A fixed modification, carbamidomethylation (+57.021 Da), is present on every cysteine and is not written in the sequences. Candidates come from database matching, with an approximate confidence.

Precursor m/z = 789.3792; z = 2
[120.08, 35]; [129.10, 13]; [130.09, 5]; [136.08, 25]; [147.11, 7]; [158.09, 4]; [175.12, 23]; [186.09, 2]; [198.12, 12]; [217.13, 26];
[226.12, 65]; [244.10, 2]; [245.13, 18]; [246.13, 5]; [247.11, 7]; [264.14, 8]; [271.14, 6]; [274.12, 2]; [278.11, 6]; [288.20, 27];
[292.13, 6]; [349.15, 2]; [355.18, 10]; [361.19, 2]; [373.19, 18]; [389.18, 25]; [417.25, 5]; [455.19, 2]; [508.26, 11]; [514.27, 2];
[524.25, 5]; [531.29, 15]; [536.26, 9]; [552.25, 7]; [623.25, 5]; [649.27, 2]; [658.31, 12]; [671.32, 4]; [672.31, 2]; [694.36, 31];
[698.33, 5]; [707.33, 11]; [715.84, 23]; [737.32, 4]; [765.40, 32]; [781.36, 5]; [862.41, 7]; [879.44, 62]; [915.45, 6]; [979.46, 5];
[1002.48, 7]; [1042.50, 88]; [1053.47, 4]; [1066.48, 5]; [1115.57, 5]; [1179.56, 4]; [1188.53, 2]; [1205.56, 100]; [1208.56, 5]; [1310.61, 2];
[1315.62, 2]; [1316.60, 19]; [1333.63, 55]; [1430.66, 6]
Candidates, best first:
1. FPQYYNAYNELR (confidence 99%)
PTMs: none; Calculated mass: 1576.7310 Da; Bond coverage: 11 of 11; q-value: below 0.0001; Measured neutral mass: 1576.744 Da
Fragment ions:
[120.08, 35] imm(F); [129.10, 13] unassigned; [130.09, 5] unassigned; [136.08, 25] imm(Y); [147.11, 7] unassigned; [158.09, 4] y1-NH3; [175.12, 23] y1; [186.09, 2] NA internal; [198.12, 12] PQ-CO internal; [217.13, 26] a2;
[226.12, 65] PQ internal; [244.10, 2] NE internal; [245.13, 18] b2; [246.13, 5] unassigned; [247.11, 7] unassigned; [264.14, 8] QY-CO internal; [271.14, 6] unassigned; [274.12, 2] unassigned; [278.11, 6] YN internal; [288.20, 27] y2;
[292.13, 6] QY internal; [349.15, 2] YNA internal; [355.18, 10] b3-H2O; [361.19, 2] unassigned; [373.19, 18] b3; [389.18, 25] PQY internal; [417.25, 5] y3; [455.19, 2] QYY internal; [508.26, 11] unassigned; [514.27, 2] y4-NH3;
[524.25, 5] unassigned; [531.29, 15] y4; [536.26, 9] b4; [552.25, 7] PQYY internal; [623.25, 5] unassigned; [649.27, 2] unassigned; [658.31, 12] y10-H2O^2+; [671.32, 4] unassigned; [672.31, 2] unassigned; [694.36, 31] y5;
[698.33, 5] unassigned; [707.33, 11] y11-NH3^2+; [715.84, 23] y11^2+; [737.32, 4] unassigned; [765.40, 32] y6; [781.36, 5] unassigned; [862.41, 7] y7-NH3; [879.44, 62] y7; [915.45, 6] unassigned; [979.46, 5] unassigned;
[1002.48, 7] unassigned; [1042.50, 88] y8; [1053.47, 4] unassigned; [1066.48, 5] unassigned; [1115.57, 5] unassigned; [1179.56, 4] unassigned; [1188.53, 2] y9-NH3; [1205.56, 100] y9; [1208.56, 5] unassigned; [1310.61, 2] unassigned;
[1315.62, 2] y10-H2O; [1316.60, 19] y10-NH3; [1333.63, 55] y10; [1430.66, 6] unassigned

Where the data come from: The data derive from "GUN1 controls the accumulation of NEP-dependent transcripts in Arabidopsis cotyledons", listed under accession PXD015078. Sample origin: Arabidopsis thaliana. Soluble protein extracts from 6-day-old seedlings grown on plates with or without the plastid translation inhibitor lincomycin were analysed by DDA proteomics to find chloroplast transit peptide fragments. Wild type and gun1 mutants were compared; the runs here are wild type (Col-0) only. Sample details: strain: Col-0; genotype: wild type; material: seedlings (cotyledons); treatment: lincomycin; time: 6 days after sowing; extract: soluble protein fraction. The peptides result from digestion with trypsin. MS instrument: Q Exactive.